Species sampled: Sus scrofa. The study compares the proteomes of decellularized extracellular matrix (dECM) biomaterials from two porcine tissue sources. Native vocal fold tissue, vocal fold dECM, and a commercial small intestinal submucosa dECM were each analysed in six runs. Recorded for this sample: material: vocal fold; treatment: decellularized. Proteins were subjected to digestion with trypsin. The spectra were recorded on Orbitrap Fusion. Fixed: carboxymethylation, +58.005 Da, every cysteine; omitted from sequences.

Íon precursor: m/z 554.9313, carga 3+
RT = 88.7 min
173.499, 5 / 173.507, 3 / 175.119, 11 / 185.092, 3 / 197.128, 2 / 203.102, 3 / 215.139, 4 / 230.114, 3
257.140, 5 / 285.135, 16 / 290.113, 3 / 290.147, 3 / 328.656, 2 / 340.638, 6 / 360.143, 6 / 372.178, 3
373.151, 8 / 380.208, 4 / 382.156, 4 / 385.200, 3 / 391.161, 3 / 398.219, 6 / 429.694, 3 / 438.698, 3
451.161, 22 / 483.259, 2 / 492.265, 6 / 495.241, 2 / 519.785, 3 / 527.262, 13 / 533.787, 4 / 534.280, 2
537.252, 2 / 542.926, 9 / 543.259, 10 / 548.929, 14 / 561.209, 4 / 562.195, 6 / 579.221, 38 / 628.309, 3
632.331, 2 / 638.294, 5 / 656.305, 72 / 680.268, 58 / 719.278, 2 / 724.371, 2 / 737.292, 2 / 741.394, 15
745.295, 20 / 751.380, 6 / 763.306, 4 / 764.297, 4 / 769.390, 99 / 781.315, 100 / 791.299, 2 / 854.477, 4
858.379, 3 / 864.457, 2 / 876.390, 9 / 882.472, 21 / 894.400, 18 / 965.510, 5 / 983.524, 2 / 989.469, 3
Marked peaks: y1 175.119; internal TT-H2O 185.092; internal LT-H2O 197.128; internal TT 203.102; internal LT 215.139; internal TQ 230.114; a2 257.140; b2 285.135; y4^2 290.113; y2 290.147; b5^2 328.656; y5^2 340.638; internal LEE 372.178; b3-H2O 380.208; y6-H2O^2 382.156; b6^2 385.200; y6^2 391.161; b3 398.219; y7-H2O^2 438.698; y3 451.161; b8-H2O^2 483.259; b8^2 492.265; y8-H2O^2 495.241; b4 527.262; b9-H2O^2 533.787; parent-H2O^3 548.929; y4-H2O 561.209; y4-NH3 562.195; y4 579.221; a5 628.309; b5-H2O 638.294; b5 656.305; y5 680.268; a6 741.394; b6-H2O 751.380; y6-H2O 763.306; b6 769.390; y6 781.315; a7 854.477; b7-H2O 864.457; y7-H2O 876.390; b7 882.472; y7 894.400; b8-H2O 965.510; b8 983.524; y8-H2O 989.469
Candidate: HFLEELLTTQCDR, almost certain
Elemental formula: C71H111N19O25S; Theoretical neutral mass: 1661.7719 Da; Share of listed intensity explained: 88%; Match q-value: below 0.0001; Observed mass: 1661.772 Da